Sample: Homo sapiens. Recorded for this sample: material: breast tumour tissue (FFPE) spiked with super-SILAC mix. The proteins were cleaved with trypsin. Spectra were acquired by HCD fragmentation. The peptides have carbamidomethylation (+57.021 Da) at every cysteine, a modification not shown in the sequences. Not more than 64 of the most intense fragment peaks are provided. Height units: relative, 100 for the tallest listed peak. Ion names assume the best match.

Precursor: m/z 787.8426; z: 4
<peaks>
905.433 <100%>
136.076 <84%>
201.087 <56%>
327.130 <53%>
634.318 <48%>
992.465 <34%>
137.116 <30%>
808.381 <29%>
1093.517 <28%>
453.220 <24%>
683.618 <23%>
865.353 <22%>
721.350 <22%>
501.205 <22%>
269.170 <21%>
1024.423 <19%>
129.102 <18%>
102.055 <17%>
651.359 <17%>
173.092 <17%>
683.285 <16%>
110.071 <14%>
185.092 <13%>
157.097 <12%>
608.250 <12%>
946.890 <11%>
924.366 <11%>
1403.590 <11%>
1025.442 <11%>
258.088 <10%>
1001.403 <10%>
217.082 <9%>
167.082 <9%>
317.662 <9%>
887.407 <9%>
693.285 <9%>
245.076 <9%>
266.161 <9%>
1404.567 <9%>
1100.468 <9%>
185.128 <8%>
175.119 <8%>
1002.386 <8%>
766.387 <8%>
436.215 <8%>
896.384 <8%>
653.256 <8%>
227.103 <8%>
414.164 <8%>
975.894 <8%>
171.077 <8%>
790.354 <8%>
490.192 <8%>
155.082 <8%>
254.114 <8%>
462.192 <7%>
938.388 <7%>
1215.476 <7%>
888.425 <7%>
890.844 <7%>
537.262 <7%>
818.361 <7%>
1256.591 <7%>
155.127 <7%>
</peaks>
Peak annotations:
ion	m/z
y1+ +R	175.119
y4+ +SSS	436.215
y5+ +T	537.262
y6+ +P	634.318
y6++	317.662
y7+ +S	721.350
y8+ +S	808.381
y9+ +P	905.433
y9++	453.220
y10+ +S	992.465
y11+ +T	1093.517
y12+ +Y	1256.591
b2+ +HK	266.161
b9+	1001.403
b9++	501.205
b10+ +V	1100.468
b11++ +D	608.250
b13+ +TS	1403.590
b17++	865.353
b18++ +Y	946.890
b13-H2O++	693.285
int. PG	155.082
int. SP-CO	157.097
int. SP-H2O	167.082
int. SP	185.092
int. DT	217.082
int. ED	245.076
int. PGGD	327.130
int. PGGDY	490.192
int. PGGDYY	653.256
immonium E	102.055
immonium H	110.071
immonium Y	136.076
Peptide call: HKSGSMEEDVDTSPGGDYYTSPSSPTSSSR
Estimated confidence: very strong
Also possible: none found
PTMs: none
Theoretical neutral mass: 3147.3211 Da
Precursor mass error: +6.4 ppm
Intensity explained: 63%
Backbone bonds with an ion: 16 of 29
Protein: Nuclear factor 1 C-type (NFIC, P08651)
Location: 282-311
Protein's organism: Homo sapiens
Precursor neutral mass: 3147.341 Da
Residues the ladder does not order: H1-K2, S3-D9, T12-S13, P14-D17